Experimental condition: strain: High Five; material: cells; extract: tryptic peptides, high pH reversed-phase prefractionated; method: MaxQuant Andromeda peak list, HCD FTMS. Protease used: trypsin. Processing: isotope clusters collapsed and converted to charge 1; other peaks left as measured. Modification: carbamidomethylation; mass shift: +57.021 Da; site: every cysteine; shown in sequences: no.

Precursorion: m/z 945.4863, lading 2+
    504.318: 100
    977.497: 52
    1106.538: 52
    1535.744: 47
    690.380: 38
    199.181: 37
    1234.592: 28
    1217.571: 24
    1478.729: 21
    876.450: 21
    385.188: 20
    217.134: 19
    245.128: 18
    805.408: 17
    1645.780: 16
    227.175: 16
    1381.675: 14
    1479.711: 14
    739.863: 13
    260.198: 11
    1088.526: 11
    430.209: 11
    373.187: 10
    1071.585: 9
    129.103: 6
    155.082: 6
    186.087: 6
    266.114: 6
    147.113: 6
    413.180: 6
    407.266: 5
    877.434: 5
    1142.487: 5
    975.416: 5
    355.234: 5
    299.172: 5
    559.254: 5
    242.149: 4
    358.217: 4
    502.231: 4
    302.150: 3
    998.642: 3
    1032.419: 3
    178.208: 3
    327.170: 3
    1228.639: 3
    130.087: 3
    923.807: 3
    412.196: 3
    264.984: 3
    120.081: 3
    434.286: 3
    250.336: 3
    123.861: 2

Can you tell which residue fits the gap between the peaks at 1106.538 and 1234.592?
It works out to 128.054, which fits glutamine (Q) (residue mass 128.059).

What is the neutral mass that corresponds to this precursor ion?
Evaluating 2 × (m/z − 1.00728) gives 1888.958 Da.

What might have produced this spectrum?
ILQGPFQETADGEPFLK
Assignment confidence: firm

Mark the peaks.
120.08 (immonium F), 129.10 (y1-H2O), 130.09 (y1-NH3), 147.11 (y1), 155.08 (internal GP), 186.09 (internal QG), 199.18 (a2), 217.13 (internal PF-CO), 227.18 (b2), 242.15 (internal LQ), 245.13 (internal PF), 260.20 (y2), 299.17 (internal LQG), 302.15 (internal GPF), 355.23 (b3), 373.19 (internal PFQ), 407.27 (y3), 430.21 (y8-NH3^2), 502.23 (internal PFQE), 504.32 (y4), 690.38 (y6), 739.86 (y13^2), 805.41 (y7), 876.45 (y8), 977.50 (y9), 1088.53 (y10-H2O), 1106.54 (y10), 1217.57 (y11-NH3), 1234.59 (y11), 1381.68 (y12), 1478.73 (y13), 1535.74 (y14), 1645.78 (y15-H2O)

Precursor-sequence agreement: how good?
Computed m/z 945.4858, giving +0.5 ppm error.

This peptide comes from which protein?
Inositol 1,4,5-trisphosphate receptor (LOC113498357, A0A7E5W0L4, Trichoplusia ni), residues 504 to 520.

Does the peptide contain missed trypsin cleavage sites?
The peptide contains none.

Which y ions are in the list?
y1, y2, y3, y4, y6, y7, y8, y9, y10, y11, y12, y13 and y14.